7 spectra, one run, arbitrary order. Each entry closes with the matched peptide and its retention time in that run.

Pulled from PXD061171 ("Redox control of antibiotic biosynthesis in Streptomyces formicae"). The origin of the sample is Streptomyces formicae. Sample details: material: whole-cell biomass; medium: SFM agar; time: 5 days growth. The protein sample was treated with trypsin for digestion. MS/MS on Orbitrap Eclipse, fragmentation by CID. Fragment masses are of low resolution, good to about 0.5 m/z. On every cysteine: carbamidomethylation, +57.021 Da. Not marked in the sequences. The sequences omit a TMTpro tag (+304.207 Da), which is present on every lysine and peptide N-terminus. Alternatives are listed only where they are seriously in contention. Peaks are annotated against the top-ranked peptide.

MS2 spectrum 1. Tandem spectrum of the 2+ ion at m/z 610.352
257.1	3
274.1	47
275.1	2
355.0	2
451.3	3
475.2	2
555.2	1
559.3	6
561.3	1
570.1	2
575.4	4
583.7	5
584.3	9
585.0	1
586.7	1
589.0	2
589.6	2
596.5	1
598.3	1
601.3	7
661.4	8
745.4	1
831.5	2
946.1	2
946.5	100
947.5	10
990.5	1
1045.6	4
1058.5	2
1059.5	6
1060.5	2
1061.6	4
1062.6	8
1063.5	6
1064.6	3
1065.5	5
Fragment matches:
946.5  b7
274.1  y2
947.5  b7 M+1
661.4  b4
601.3  precursor-H2O^2
559.3  y5
1045.6  b8
257.1  y2-NH3
831.5  b6
Shortlist:
#1 GLGEGLDVR (0.99)
RT: 61.2 min

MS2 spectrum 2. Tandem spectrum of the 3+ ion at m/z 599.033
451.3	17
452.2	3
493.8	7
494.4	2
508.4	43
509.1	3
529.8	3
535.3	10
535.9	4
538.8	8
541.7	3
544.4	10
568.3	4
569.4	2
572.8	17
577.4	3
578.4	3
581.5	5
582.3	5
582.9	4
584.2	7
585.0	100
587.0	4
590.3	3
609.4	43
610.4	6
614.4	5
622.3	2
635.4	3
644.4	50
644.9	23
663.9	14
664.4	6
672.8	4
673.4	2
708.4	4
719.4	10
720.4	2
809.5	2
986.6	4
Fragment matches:
585.0  b9-H2O^2
644.4  b10^2
508.4  y2
609.4  y3
451.3  y1
663.9  b11-H2O^2
719.4  b4
535.3  b8-H2O^2
544.4  b8^2
538.8  y8^2
493.8  b7^2
610.4  y3 M+1
672.8  b11^2
986.6  b7
708.4  y4
452.2  y1 M+1
809.5  y5
720.4  b4 M+1
Shortlist:
#1 AETLPGITVTGK (0.99)
RT: 73.0 min

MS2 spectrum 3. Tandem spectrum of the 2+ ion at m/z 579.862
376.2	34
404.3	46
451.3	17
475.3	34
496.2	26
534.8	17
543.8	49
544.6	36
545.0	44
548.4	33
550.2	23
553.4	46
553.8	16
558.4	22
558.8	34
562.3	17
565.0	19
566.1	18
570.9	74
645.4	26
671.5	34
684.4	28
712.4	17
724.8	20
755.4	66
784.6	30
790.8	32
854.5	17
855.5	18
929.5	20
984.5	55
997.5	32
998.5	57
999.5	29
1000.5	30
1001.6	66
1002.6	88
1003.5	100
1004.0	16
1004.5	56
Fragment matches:
570.9  precursor-H2O^2
755.4  y7
984.5  b7
404.3  b1
475.3  b2
376.2  a1
671.5  b4
784.6  b5
684.4  y6
855.5  b6
Shortlist:
#1 VAPVLAER (0.99)
RT: 59.1 min

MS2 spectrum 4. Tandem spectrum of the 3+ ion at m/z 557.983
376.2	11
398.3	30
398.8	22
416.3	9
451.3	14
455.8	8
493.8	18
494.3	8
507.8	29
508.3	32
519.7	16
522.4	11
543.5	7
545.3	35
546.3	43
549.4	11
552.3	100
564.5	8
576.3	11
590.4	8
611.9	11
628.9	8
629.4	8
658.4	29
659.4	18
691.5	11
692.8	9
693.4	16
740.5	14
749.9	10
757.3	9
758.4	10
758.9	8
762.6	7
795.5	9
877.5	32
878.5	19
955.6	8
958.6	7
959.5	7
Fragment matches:
552.3  precursor-H2O^3
545.3  y4
508.3  b7^2
877.5  b6
398.3  y6^2 or y3-H2O
658.4  y5
878.5  b6 M+1
740.5  b11-H2O^2
691.5  b4
795.5  y6
416.3  y3
628.9  b9^2
564.5  b8^2
455.8  y7^2
590.4  b3
762.6  b5
Shortlist:
#1 ITATADHLEQLR (0.99)
RT: 64.2 min

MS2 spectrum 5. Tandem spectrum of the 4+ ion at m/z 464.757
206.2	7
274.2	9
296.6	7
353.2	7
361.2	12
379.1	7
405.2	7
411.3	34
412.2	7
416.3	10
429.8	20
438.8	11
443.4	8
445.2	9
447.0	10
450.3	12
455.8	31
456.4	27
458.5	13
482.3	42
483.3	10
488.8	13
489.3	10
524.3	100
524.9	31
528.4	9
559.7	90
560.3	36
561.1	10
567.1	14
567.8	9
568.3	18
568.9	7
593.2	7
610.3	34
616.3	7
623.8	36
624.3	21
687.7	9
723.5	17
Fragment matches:
524.3  b7^2
559.7  b8^2
482.3  y4
623.8  b9^2
610.3  y5
411.3  y3
723.5  b11^2
488.8  b6^2
483.3  y4 M+1
528.4  b12^3
274.2  y2
353.2  b3^2
593.2  y5-NH3
206.2  y3^2
412.2  y3 M+1
405.2  y7^2
Shortlist:
#1 RDELSAAAQQAHVR (0.99)
RT: 45.9 min

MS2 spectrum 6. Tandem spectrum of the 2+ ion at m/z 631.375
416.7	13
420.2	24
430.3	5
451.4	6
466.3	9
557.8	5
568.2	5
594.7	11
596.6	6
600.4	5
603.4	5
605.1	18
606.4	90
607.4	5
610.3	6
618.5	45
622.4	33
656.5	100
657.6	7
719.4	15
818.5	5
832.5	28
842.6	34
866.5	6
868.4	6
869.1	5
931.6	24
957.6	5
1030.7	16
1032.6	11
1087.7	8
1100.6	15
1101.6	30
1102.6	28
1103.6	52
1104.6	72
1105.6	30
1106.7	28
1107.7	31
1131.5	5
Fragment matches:
656.5  y6
606.4  b3
842.6  y8
622.4  precursor-H2O^2
832.5  b5
931.6  b6
420.2  b1
1030.7  b7
719.4  b4
1087.7  b8
657.6  y6 M+1
430.3  y4
607.4  b3 M+1
Shortlist:
#1 DADLLVVGR (0.99)
RT: 70.0 min

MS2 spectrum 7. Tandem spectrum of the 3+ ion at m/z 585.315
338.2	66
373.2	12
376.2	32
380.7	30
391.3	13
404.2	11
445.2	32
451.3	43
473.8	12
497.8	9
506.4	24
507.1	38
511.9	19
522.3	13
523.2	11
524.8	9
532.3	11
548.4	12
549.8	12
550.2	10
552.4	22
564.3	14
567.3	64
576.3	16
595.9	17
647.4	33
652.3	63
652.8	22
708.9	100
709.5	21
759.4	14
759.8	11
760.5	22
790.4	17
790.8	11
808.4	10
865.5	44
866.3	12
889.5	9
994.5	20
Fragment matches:
708.9  b10^2
338.2  y2
652.3  b9^2
865.5  y7
451.3  y3
647.4  b3
376.2  a1
760.5  b4
994.5  y8
595.9  b8^2
790.4  b11^2 or y6-H2O
564.3  y4
522.3  b7-H2O^2
866.3  y7 M+1
473.8  b6^2
532.3  b2
404.2  b1
808.4  y6
497.8  y8^2
889.5  b5
Shortlist:
#1 VQDLEGDELLYR (0.99)
RT: 75.1 min